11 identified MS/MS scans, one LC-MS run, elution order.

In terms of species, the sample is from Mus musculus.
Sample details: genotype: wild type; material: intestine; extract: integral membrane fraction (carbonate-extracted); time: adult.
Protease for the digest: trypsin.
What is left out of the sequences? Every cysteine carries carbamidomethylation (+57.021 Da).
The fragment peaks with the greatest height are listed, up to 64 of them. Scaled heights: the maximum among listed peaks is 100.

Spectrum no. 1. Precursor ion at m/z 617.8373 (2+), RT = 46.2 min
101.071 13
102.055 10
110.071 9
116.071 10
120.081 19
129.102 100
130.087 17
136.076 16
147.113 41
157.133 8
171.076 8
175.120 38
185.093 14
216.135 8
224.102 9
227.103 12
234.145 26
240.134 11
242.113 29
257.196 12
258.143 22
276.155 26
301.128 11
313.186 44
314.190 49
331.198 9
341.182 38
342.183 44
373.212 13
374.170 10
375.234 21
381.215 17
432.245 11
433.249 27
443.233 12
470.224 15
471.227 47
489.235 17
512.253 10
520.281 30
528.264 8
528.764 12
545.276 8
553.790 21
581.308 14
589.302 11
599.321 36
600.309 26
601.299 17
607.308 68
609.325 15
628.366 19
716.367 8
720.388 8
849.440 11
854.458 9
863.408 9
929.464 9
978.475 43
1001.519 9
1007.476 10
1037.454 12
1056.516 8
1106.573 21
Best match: KKEEIPEFSK (0.99)
Modifications: none; Matched intensity: 39%; Bond coverage: 8 of 9; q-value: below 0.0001; Protein's organism: Mus musculus; Measured neutral mass: 1233.660 Da
Interpreted peaks: 147.113 (y1); 234.145 (y2); 381.215 (y3); 607.308 (y5); 720.388 (y6); 849.440 (y7); 978.475 (y8); 1106.573 (y9); 553.790 (y9^2+); 257.196 (b2); 628.366 (b5); 854.458 (b7); 1001.519 (b8); 129.102 (y1-H2O); 130.087 (y1-NH3); 216.135 (y2-H2O); 589.302 (y5-H2O); 545.276 (y9-NH3^2+); 609.325 (prec-NH3^2+); 374.170 (int. PEF); 102.055 (imm E); 120.081 (imm F)

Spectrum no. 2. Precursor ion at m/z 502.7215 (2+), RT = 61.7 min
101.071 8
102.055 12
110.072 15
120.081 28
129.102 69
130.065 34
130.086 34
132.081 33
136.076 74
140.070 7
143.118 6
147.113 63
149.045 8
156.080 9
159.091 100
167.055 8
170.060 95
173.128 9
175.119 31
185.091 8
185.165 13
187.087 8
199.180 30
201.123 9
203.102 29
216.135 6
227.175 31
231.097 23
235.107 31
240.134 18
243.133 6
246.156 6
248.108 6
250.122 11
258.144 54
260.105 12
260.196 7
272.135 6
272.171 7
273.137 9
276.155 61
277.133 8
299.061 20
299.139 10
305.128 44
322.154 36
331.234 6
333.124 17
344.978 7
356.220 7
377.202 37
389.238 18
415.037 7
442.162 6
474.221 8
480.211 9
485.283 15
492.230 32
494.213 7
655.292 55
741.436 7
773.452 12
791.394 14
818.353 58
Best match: WYYDTEK (0.99)
Modifications: none; Matched intensity: 51%; Bond coverage: 6 of 6; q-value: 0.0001; Protein's organism: Mus musculus; Measured neutral mass: 1003.428 Da
Interpreted peaks: 147.113 (y1); 276.155 (y2); 377.202 (y3); 492.230 (y4); 655.292 (y5); 818.353 (y6); 129.102 (y1-H2O); 130.086 (y1-NH3); 258.144 (y2-H2O); 474.221 (y4-H2O); 322.154 (a2); 203.102 (int. TE-CO); 231.097 (int. TE); 442.162 (int. YYD); 102.055 (imm E); 136.076 (imm Y); 159.091 (imm W)

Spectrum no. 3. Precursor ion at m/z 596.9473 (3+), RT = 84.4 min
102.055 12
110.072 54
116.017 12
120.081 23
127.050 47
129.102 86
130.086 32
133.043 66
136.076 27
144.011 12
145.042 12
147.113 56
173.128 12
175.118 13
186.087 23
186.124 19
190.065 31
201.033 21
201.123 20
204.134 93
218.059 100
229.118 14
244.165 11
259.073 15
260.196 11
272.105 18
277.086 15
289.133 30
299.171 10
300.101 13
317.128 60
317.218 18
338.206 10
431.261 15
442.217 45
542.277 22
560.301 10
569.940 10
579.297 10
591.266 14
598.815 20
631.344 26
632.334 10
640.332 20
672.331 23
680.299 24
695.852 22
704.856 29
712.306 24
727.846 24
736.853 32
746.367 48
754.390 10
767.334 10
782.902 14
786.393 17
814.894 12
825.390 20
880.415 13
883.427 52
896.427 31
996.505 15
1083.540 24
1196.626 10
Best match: CGVEM(+15.99)LSLHDAENIGK (0.99)
Modifications: oxidation on M5; Matched intensity: 74%; Bond coverage: 15 of 15; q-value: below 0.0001; Protein's organism: Mus musculus; Measured neutral mass: 1787.820 Da
Interpreted peaks: 147.113 (y1); 204.134 (y2); 317.218 (y3); 431.261 (y4); 560.301 (y5); 631.344 (y6); 746.367 (y7); 883.427 (y8); 442.217 (y8^2+); 996.505 (y9); 1083.540 (y10); 542.277 (y10^2+); 1196.626 (y11); 598.815 (y11^2+); 672.331 (y12^2+); 736.853 (y13^2+); 786.393 (y14^2+); 814.894 (y15^2+); 218.059 (b2); 317.128 (b3); 129.102 (y1-H2O); 130.086 (y1-NH3); 186.124 (y2-H2O); 640.332 (y12-CH4SO^2+); 704.856 (y13-CH4SO^2+); 727.846 (y13-H2O^2+); 754.390 (y14-CH4SO^2+); 782.902 (y15-CH4SO^2+); 133.043 (a1); 190.065 (a2); 289.133 (a3); 591.266 (prec-NH3^3+); 173.128 (int. LS-CO); 201.123 (int. LS); 229.118 (int. VE); 259.073 (int. EM(+15.99)-H2O); 277.086 (int. EM(+15.99)); 102.055 (imm E); 110.072 (imm H)
Probable co-eluting peptide: ANIAIFCETR (2+, m/z 597.80): 175.118 (y1); 186.087 (b2); 299.171 (b3); 712.306 (y5); 825.390 (y6); 896.427 (y7)

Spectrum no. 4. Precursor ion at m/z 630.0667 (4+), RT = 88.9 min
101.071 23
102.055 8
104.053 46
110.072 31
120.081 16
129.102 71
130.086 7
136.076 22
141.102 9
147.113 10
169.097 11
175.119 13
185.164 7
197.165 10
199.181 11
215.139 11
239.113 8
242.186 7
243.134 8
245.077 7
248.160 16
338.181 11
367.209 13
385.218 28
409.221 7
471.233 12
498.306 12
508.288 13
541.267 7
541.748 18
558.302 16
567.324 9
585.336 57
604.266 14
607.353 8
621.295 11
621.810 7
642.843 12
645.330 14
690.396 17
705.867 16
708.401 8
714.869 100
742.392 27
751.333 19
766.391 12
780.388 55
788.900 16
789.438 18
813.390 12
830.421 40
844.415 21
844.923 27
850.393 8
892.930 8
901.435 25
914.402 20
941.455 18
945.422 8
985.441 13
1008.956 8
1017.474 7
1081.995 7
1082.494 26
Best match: KLLEGEESRLESGMQNMSIHTK (0.99)
Modifications: none; Matched intensity: 64%; Bond coverage: 13 of 21; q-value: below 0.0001; Protein's organism: Mus musculus; Measured neutral mass: 2516.238 Da
Interpreted peaks: 147.113 (y1); 248.160 (y2); 385.218 (y3); 498.306 (y4); 585.336 (y5); 830.421 (y7); 1017.474 (y18^2+); 1081.995 (y19^2+); 242.186 (b2); 642.843 (b11^2+); 714.869 (b13^2+); 780.388 (b14^2+); 844.415 (b15^2+); 901.435 (b16^2+); 129.102 (y1-H2O); 130.086 (y1-NH3); 367.209 (y3-H2O); 567.324 (y5-H2O); 813.390 (y7-NH3); 941.455 (y8-NH3); 471.233 (y8-NH3^2+); 1008.956 (y18-NH3^2+); 705.867 (b13-H2O^2+); 892.930 (b16-NH3^2+); 215.139 (int. LE-CO); 239.113 (int. HT); 243.134 (int. LE); 338.181 (int. SIH); 101.071 (imm Q); 102.055 (imm E); 104.053 (imm M); 110.072 (imm H); 844.923 (b15^2+ iso1)

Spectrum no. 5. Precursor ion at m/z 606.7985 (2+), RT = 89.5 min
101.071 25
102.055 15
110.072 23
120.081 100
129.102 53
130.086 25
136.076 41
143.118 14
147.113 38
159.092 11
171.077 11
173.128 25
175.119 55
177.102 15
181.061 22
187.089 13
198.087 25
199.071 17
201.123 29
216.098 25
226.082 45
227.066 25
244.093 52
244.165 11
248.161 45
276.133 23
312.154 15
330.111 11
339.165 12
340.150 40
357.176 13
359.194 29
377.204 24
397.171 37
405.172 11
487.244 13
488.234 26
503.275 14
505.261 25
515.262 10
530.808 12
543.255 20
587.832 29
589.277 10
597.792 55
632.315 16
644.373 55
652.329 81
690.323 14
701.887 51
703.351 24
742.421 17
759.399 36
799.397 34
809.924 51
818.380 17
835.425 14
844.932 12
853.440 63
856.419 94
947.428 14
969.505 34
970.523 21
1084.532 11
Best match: QDLGFFQETK (0.99)
Modifications: none; Matched intensity: 57%; Bond coverage: 9 of 9; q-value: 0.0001; Protein's organism: Mus musculus; Measured neutral mass: 1211.582 Da
Interpreted peaks: 147.113 (y1); 248.161 (y2); 377.204 (y3); 505.261 (y4); 652.329 (y5); 799.397 (y6); 856.419 (y7); 969.505 (y8); 1084.532 (y9); 244.093 (b2); 357.176 (b3); 129.102 (y1-H2O); 130.086 (y1-NH3); 359.194 (y3-H2O); 488.234 (y4-NH3); 226.082 (b2-H2O); 227.066 (b2-NH3); 339.165 (b3-H2O); 340.150 (b3-NH3); 397.171 (b4-NH3); 543.255 (b5-H2O); 690.323 (b6-H2O); 818.380 (b7-H2O); 947.428 (b8-H2O); 101.071 (a1); 216.098 (a2); 597.792 (prec-H2O^2+); 276.133 (int. FQ); 102.055 (imm E); 120.081 (imm F)

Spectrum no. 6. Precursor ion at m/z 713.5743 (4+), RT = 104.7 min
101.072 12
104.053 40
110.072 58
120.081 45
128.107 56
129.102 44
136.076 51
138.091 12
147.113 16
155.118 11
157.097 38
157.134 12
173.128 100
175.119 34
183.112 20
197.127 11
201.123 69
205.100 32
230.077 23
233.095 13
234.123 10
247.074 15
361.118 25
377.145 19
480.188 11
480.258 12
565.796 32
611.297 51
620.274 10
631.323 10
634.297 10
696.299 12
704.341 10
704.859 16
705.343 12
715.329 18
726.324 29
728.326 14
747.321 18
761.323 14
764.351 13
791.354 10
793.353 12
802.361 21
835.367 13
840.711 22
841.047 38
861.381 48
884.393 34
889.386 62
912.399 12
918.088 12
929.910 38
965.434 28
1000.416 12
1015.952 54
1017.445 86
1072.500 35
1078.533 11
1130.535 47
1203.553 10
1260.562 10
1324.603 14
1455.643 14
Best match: VTMDNFLTAHHEMGHIQYDMAYAR (0.99)
Modifications: none; Matched intensity: 75%; Bond coverage: 18 of 23; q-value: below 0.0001; Protein's organism: Mus musculus; Measured neutral mass: 2850.268 Da
Interpreted peaks: 175.119 (y1); 480.258 (y4); 611.297 (y5); 726.324 (y6); 889.386 (y7); 1017.445 (y8); 1324.603 (y11); 1455.643 (y12); 728.326 (y12^2+); 929.910 (y15^2+); 620.274 (y15^3+); 965.434 (y16^2+); 1015.952 (y17^2+); 1072.500 (y18^2+); 715.329 (y18^3+); 802.361 (y20^3+); 1260.562 (y21^2+); 840.711 (y21^3+); 884.393 (y22^3+); 201.123 (b2); 1130.535 (b10); 634.297 (b11^2+); 861.381 (b15^2+); 791.354 (b20^3+); 1000.416 (y8-NH3); 183.112 (b2-H2O); 173.128 (a2); 205.100 (int. TM-CO); 230.077 (int. DN); 233.095 (int. TM); 247.074 (int. MD); 361.118 (int. MDN); 377.145 (int. DNF); 101.072 (imm Q); 104.053 (imm M); 110.072 (imm H); 120.081 (imm F); 136.076 (imm Y); 841.047 (y21^3+ iso1)

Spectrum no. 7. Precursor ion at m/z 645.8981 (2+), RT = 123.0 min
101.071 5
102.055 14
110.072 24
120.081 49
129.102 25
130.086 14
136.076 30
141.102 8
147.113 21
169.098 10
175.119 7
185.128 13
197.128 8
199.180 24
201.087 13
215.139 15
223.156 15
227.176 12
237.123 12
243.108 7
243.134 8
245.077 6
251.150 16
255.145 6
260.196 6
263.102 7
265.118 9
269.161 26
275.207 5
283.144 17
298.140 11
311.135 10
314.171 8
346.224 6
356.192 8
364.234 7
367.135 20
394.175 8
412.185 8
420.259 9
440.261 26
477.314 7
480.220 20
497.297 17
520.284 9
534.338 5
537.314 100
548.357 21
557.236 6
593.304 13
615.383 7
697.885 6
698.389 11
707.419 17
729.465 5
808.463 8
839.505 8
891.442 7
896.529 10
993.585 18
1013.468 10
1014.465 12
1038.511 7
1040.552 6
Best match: LALPGPGLLGLNR (0.90)
Modifications: none; Matched intensity: 12%; Bond coverage: 5 of 12; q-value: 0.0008; Protein's organism: Mus musculus; Measured neutral mass: 1289.782 Da
Interpreted peaks: 175.119 (y1); 839.505 (y8); 420.259 (y8^2+); 896.529 (y9); 993.585 (y10); 497.297 (y10^2+); 185.128 (b2); 440.261 (y9-NH3^2+)
Probable co-eluting peptide: DNHLLGTFDLTGIPPAPR (3+, m/z 645.34): 367.135 (b3); 480.220 (b4); 537.314 (y5); 593.304 (b5); 707.419 (y7); 808.463 (y8); 1013.468 (b9)

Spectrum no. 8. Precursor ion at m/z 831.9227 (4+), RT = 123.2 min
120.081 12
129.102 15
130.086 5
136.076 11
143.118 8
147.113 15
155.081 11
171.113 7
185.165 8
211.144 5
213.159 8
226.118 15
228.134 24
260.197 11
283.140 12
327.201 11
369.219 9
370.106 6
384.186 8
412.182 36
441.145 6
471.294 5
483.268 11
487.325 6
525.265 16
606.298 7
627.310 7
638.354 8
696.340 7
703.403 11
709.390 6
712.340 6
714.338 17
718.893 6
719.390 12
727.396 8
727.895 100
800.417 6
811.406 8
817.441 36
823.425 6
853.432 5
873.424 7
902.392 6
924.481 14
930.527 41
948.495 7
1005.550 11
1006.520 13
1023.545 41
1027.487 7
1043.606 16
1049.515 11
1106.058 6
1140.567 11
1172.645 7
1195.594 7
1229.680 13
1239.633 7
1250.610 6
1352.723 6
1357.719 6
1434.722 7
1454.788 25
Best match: VQVVATEVGGSSLSSTADFHLVLTDVNDNPPR (0.90)
Modifications: none; Matched intensity: 17%; Bond coverage: 12 of 31; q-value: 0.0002; Protein's organism: Mus musculus; Measured neutral mass: 3323.662 Da
Interpreted peaks: 483.268 (y4); 712.340 (y6); 811.406 (y7); 1027.487 (y9); 1140.567 (y10); 1239.633 (y11); 1352.723 (y12); 1049.515 (y19^2+); 1106.058 (y20^2+); 228.134 (b2); 327.201 (b3); 727.396 (b7); 709.390 (b7-H2O); 120.081 (imm F)

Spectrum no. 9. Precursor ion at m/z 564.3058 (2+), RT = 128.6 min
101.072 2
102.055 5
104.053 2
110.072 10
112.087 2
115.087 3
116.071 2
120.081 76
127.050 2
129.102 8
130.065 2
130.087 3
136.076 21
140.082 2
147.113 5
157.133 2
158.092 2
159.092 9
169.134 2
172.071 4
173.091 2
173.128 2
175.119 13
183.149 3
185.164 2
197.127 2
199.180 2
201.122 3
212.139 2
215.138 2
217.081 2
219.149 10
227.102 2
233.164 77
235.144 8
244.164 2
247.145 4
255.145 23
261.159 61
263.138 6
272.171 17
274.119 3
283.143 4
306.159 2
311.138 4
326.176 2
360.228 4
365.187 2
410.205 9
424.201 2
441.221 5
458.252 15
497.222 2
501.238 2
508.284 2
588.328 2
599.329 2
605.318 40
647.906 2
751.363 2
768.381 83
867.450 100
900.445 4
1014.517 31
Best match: IFVYFWPR (0.99)
Modifications: none; Matched intensity: 86%; Bond coverage: 7 of 7; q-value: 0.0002; Protein's organism: Mus musculus; Measured neutral mass: 1126.597 Da
Interpreted peaks: 175.119 (y1); 272.171 (y2); 458.252 (y3); 605.318 (y4); 768.381 (y5); 867.450 (y6); 1014.517 (y7); 261.159 (b2); 360.228 (b3); 158.092 (y1-NH3); 255.145 (y2-NH3); 441.221 (y3-NH3); 233.164 (a2); 219.149 (int. FV-CO); 235.144 (int. VY-CO); 247.145 (int. FV); 263.138 (int. VY); 283.143 (int. YF-CO); 311.138 (int. YF); 410.205 (int. FVY); 112.087 (imm R-NH3); 120.081 (imm F); 136.076 (imm Y); 159.092 (imm W)

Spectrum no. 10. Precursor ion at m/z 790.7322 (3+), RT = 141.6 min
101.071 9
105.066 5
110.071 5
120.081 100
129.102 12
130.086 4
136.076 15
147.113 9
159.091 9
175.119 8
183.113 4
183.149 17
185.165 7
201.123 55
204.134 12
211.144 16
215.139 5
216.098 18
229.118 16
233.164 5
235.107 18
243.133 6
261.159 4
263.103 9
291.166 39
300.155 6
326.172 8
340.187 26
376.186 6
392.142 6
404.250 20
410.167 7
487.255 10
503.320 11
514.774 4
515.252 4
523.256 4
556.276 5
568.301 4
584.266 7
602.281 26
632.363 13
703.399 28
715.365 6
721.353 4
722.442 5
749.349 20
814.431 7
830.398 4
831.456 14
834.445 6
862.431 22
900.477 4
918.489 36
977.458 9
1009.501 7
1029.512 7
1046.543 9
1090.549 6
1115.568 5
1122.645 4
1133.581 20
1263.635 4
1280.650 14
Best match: DLPLEFDFLFSQSQAEVISGK (0.99)
Modifications: none; Matched intensity: 84%; Bond coverage: 18 of 20; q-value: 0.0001; Protein's organism: Mus musculus; Measured neutral mass: 2369.175 Da
Interpreted peaks: 147.113 (y1); 204.134 (y2); 291.166 (y3); 404.250 (y4); 503.320 (y5); 632.363 (y6); 703.399 (y7); 831.456 (y8); 918.489 (y9); 1046.543 (y10); 1133.581 (y11); 1280.650 (y12); 229.118 (b2); 326.172 (b3); 568.301 (b5); 715.365 (b6); 830.398 (b7); 977.458 (b8); 1090.549 (b9); 129.102 (y1-H2O); 130.086 (y1-NH3); 814.431 (y8-NH3); 900.477 (y9-H2O); 1029.512 (y10-NH3); 514.774 (y10-H2O^2+); 1115.568 (y11-H2O); 1263.635 (y12-NH3); 201.123 (a2); 183.149 (int. LP-CO); 211.144 (int. LP); 215.139 (int. LE-CO); 216.098 (int. SQ); 233.164 (int. FL-CO); 235.107 (int. FS); 243.133 (int. LE); 261.159 (int. FL); 263.103 (int. FD); 300.155 (int. AEV); 340.187 (int. PLE); 376.186 (int. DFL); 487.255 (int. PLEF); 523.256 (int. FDFL); 602.281 (int. PLEFD); 749.349 (int. PLEFDF); 101.071 (imm Q); 120.081 (imm F)

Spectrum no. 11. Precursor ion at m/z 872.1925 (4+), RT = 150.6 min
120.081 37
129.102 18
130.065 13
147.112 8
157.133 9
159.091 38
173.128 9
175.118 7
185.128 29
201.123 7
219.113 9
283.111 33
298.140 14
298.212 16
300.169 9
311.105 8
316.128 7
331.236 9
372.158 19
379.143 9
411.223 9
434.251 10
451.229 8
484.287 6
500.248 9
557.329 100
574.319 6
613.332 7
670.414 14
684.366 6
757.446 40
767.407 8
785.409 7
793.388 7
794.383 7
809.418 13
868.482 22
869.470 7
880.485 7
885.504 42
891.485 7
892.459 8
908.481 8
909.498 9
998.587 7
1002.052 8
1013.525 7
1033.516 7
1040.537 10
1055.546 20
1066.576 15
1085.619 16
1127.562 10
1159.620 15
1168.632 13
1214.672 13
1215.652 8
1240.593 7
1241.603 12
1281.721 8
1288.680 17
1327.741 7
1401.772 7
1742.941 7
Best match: M(+15.99)YPLKPTWWFCAFPYSLLIFVYDEVRK (0.90)
Modifications: oxidation on M1; Matched intensity: 26%; Bond coverage: 8 of 26; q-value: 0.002; Protein's organism: Mus musculus; Measured neutral mass: 3484.741 Da
Interpreted peaks: 147.112 (y1); 809.418 (y6); 908.481 (y7); 1055.546 (y8); 1168.632 (y9); 1281.721 (y10); 311.105 (b2); 1033.516 (b8); 129.102 (y1-H2O); 283.111 (a2); 379.143 (int. FCA); 500.248 (int. DEVR); 574.319 (int. PYSLL); 120.081 (imm F); 159.091 (imm W)
Probable co-eluting peptide: LAIWEATLDKFIESIQSIPEALK (3+, m/z 872.48): 185.128 (b2); 298.212 (b3); 331.236 (y3); 484.287 (b4); 557.329 (y5); 613.332 (b5); 670.414 (y6); 684.366 (b6); 757.446 (y7); 885.504 (y8); 998.587 (y9); 1013.525 (b9); 1085.619 (y10); 1327.741 (y12); 1401.772 (b12)